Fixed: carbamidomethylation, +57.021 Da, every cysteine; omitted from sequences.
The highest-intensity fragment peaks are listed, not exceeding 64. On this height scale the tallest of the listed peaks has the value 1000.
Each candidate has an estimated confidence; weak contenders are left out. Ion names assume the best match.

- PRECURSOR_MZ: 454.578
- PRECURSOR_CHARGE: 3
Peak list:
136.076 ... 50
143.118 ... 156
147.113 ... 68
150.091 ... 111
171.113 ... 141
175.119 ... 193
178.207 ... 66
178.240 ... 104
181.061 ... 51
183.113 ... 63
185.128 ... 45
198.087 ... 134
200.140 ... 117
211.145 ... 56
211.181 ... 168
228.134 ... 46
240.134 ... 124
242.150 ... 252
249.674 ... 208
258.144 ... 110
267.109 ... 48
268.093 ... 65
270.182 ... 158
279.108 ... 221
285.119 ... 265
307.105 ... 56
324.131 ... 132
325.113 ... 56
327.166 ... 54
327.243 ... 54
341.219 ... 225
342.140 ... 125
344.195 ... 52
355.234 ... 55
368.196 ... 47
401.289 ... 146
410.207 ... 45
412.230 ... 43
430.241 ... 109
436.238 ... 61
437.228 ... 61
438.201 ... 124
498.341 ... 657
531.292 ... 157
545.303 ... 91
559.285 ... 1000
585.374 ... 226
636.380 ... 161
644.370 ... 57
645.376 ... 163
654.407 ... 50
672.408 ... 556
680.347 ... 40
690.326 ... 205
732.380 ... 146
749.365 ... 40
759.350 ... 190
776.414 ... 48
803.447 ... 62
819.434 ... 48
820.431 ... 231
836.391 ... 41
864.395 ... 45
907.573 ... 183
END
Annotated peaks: 175.12: y1, 401.29: y3, 498.34: y4, 249.67: y4++, 585.37: y5, 672.41: y6, 803.45: y7, 430.24: b4, 559.29: b5, 690.33: b6, 864.40: b8, 412.23: b4-H2O, 759.35: b7-H2O, 531.29: a5, 836.39: a8, 211.15: internal PL
Candidate: RATTEMSSPLLR, 99%
Mods: none
Matched intensity: 44%
Bonds covered: 7 of 11
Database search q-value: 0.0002
Order taken from the database: R1-T4

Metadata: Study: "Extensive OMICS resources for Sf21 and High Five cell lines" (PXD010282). Species in the dataset: Spodoptera frugiperda and Trichoplusia ni. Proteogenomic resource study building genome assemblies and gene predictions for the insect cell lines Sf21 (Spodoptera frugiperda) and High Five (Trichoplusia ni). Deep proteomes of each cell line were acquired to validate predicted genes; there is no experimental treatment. Recorded for this sample: strain: High Five; material: cells; extract: tryptic peptides, high pH reversed-phase prefractionated; method: MaxQuant Andromeda peak list, HCD FTMS. The digest was prepared with trypsin. Processing: isotope clusters collapsed and converted to charge 1; other peaks left as measured.